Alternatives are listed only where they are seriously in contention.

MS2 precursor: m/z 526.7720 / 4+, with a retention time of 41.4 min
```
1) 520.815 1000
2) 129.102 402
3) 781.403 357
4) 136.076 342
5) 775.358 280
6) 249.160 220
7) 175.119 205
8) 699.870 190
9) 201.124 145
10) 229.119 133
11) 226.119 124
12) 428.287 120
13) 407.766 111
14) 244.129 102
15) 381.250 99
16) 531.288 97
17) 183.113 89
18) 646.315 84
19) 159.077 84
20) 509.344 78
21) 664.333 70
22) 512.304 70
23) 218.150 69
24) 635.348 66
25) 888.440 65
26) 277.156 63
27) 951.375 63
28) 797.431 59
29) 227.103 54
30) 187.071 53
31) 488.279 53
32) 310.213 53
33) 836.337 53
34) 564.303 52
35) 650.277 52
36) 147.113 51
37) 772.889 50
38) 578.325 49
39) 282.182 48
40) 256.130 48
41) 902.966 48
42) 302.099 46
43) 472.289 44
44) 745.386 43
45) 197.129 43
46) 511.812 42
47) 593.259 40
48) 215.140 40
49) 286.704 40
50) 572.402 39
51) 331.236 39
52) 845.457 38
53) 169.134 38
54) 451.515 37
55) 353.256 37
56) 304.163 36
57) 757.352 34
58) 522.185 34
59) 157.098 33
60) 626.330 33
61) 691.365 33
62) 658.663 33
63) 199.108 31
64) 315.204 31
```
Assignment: LDADKYENDPELEKIRR
Estimated confidence: 99%
PTMs: none | Chemical formula: C90H146N26O32 | Calculated mass: 2103.0596 Da | Protein match: Acireductone dioxygenase (ADI1, Q9BV57) | Position in protein: 41-57 | Species: Homo sapiens | Observed mass: 2103.059 Da
Peak labels: y8(2+) 520.815, y12(2+) 781.403, Y immonium 136.076, y1 175.119, y11(2+) 699.870, a2 201.124, b2 229.119, y6(2+) 407.766, DK internal 244.129, DA-CO internal 159.077, y16(3+) 664.333, y8-NH3(2+) 512.304, y10(2+) 635.348, PE internal 227.103, DA internal 187.071, y12-NH3(2+) 772.889, y9(2+) 578.325, y14(2+) 902.966, DAD internal 302.099, y7(2+) 472.289, y8-H2O(2+) 511.812, y4(2+) 286.704, y4 572.402, y13(2+) 845.457, YEND internal 522.185, y11-NH3(2+) 691.365, PE-CO internal 199.108

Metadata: Sample organism: Homo sapiens. The sample: clinical group: histologically normal; time: fetal; material: liver; extract: basic reversed-phase peptide fractionation; method: basic reversed-phase fractionation, LTQ Orbitrap Elite; fraction: 09. Digestion enzyme: trypsin. Acquired with HCD fragmentation.